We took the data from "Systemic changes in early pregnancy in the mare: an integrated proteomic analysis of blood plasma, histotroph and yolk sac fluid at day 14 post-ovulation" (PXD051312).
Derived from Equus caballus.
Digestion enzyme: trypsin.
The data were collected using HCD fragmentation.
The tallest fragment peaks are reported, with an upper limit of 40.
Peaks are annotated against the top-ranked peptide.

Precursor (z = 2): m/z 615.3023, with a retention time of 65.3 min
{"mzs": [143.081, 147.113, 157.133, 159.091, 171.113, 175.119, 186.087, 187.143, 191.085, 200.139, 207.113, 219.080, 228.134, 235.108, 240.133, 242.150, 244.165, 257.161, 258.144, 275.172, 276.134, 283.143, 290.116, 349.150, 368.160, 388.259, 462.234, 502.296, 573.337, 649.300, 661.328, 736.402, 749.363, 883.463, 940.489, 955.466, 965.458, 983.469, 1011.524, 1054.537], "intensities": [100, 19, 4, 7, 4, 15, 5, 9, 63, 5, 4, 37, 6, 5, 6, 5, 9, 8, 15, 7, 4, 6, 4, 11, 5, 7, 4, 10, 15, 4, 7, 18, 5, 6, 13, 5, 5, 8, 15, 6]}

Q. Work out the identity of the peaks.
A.
- 147.11: y1 +K
- 275.17: y2 +Q
- 388.26: y3 +L
- 502.30: y4 +N
- 573.34: y5 +A
- 736.40: y6 +Y
- 883.46: y7 +F
- 940.49: y8 +G
- 1011.52: y9 +A
- 219.08: b2 +SM
- 290.12: b3 +A
- 257.16: y2-H2O
- 258.14: y2-NH3
- 462.23: y8-NH3(2+)
- 191.09: a2
- 186.09: int AN
- 200.14: int NL-CO
- 207.11: int YA-CO
- 228.13: int NL
- 235.11: int YA
- 242.15: int LQ
- 276.13: int AGF
- 349.15: int YAN
- 368.16: int GFY

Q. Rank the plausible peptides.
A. SMAGFYANLQK (very high, 99%)

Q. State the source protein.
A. StAR related lipid transfer domain containing 5 (STARD5, A0A3Q2KSJ2), residues 246 to 256.

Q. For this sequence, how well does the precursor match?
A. Calculation gives m/z 615.3028, hence an error of -0.8 ppm.

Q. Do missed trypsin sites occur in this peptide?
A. There are none.

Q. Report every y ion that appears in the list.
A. y1, y2, y3, y4, y5, y6, y7, y8 and y9.